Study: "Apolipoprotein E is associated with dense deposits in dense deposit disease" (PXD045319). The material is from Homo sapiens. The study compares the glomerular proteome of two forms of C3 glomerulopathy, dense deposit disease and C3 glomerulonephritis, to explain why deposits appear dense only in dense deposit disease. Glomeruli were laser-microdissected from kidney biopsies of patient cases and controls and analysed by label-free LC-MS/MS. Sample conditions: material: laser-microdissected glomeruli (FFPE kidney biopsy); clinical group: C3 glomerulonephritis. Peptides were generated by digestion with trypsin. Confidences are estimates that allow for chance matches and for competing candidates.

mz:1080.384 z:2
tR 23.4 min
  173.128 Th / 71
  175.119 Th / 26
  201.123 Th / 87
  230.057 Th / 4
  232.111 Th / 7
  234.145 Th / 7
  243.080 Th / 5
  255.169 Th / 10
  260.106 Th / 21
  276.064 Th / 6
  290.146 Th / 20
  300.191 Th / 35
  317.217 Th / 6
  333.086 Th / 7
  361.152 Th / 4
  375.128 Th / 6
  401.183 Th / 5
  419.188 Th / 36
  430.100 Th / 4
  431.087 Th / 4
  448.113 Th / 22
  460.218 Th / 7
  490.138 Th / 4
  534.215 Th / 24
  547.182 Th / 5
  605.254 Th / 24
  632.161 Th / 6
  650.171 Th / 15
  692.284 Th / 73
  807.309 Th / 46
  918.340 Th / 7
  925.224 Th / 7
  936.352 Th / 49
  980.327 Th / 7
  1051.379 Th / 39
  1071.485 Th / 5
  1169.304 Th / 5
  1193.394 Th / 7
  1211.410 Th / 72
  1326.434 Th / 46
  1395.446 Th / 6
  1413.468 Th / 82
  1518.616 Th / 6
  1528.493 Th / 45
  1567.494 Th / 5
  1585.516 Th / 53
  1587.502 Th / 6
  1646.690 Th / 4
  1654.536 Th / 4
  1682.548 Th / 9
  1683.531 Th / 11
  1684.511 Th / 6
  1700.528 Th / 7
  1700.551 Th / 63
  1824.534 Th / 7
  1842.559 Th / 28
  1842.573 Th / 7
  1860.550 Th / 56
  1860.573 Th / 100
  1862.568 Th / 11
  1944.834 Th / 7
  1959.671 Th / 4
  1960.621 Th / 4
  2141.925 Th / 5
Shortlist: {"SLVC(+57.02)N(+0.98)GDSDC(+57.02)DEDSADEDR": "99%"}
Modifications: carbamidomethylation on C4, deamidation on N5 and carbamidomethylation on C10; Elemental formula: C79H122N24O43S2; Explained intensity: 82%; Bonds covered: 17 of 18; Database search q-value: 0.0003; Protein match: Complement component C7 (C7, P10643); Protein's organism: Homo sapiens
Ions assigned: y16 1860.573, b2 201.123, y12 1413.468, y6 692.284, y10 1211.410, a2 173.128, y15 1700.551, y14 1585.516, y8 936.352, y11 1326.434, y7 807.309, y13 1528.493, y9 1051.379, y3 419.188, b3 300.191, y16-H2O 1842.559, y1 175.119, y4 534.215, y5 605.254, internal-C(+57.02)N(+0.98)GD 448.113, internal-VC(+57.02) 260.106, y2 290.146, y15-NH3 1683.531, y8-H2O 918.340, b4 460.218, internal-C(+57.02)N(+0.98)G 333.086, y10-H2O 1193.394, y17(2+) 980.327, internal-VC(+57.02)-CO 232.111, y12-H2O 1395.446, internal-C(+57.02)N(+0.98) 276.064, y14-H2O 1567.494